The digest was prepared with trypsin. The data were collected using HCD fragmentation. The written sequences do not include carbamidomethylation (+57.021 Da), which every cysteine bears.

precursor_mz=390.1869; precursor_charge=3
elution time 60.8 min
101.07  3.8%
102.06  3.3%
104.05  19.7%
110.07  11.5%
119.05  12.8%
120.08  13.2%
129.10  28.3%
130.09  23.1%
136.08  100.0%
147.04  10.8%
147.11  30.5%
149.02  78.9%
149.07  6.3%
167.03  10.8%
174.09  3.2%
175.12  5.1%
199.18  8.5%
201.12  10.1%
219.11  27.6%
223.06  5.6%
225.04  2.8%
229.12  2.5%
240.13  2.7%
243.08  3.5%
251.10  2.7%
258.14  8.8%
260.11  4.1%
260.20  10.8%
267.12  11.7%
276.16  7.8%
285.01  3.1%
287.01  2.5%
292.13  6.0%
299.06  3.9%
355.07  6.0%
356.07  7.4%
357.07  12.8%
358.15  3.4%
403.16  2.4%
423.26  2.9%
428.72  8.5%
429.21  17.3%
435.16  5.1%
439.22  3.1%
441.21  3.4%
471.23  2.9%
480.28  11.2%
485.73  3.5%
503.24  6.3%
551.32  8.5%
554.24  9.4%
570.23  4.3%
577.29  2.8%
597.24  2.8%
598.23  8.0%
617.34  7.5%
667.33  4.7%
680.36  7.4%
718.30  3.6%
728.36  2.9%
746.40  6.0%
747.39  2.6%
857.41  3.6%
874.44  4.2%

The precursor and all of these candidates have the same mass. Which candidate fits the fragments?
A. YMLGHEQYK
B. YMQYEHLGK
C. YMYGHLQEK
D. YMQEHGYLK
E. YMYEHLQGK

YMQEHGYLK, option D. Matched fragment ions of the b and y series: 3 for A, 3 for B, 4 for C, 7 for D and 3 for E.

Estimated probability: 0.99
Ions assigned:
136.08	immonium Y
147.11	y_1
129.10	y_1-H2O
130.09	y_1-NH3
104.05	immonium M
429.21	y_7-NH3(2+)
267.12	a_2
110.07	immonium H
480.28	y_4
260.20	y_2
428.72	y_7-H2O(2+)
617.34	y_5
503.24	y_8(2+)
874.44	y_7
260.11	MQ internal
101.07	immonium Q
857.41	y_7-NH3
358.15	HGY internal
102.06	immonium E
471.23	HGYL internal
423.26	y_3